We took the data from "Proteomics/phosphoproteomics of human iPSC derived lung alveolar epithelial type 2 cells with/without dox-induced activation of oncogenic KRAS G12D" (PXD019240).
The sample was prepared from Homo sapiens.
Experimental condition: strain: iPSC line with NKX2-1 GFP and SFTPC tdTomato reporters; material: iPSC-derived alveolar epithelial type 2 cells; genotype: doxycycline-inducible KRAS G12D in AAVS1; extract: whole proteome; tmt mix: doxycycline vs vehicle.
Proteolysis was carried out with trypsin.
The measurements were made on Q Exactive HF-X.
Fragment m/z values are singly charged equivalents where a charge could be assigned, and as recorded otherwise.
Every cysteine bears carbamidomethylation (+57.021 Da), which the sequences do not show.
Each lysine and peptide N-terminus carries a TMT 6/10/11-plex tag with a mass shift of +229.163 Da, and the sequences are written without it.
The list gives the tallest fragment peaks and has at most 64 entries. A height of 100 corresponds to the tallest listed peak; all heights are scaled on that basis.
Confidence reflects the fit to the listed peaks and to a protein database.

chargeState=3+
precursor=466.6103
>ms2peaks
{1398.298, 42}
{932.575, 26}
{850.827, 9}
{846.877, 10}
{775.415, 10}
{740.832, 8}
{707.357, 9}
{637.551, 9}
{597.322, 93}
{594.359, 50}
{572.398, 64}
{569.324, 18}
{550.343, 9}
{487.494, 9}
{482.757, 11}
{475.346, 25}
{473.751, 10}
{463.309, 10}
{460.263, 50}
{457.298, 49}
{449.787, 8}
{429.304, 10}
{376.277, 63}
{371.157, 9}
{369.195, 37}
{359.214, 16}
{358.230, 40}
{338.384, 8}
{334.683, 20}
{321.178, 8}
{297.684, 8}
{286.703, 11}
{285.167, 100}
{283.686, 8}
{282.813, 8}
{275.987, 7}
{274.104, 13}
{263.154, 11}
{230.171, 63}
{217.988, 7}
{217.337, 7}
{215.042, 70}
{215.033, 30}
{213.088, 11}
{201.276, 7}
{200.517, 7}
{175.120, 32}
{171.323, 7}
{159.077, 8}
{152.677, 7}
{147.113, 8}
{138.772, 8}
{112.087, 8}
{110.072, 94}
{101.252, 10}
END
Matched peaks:
- immonium H, 110.072
- intact tag, 230.171
- y3(2+), 286.703
- b4(2+), 334.683
- b1, 359.214
- b5-H2O(2+), 369.195
- y1, 376.277
- b2, 460.263
- y2, 475.346
- a3, 569.324
- y3, 572.398
- b3, 597.322
Candidate: ETHASAPVK
ID confidence: 0.99
Could also be: nothing close
Calculated mass: 1396.8080 Da
Bonds covered: 7 of 8
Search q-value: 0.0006
Source protein: Hexokinase-2 (HK2, P52789)
Position in protein: 502-510
Precursor neutral mass: 1396.809 Da
Order taken from the database: S5-A6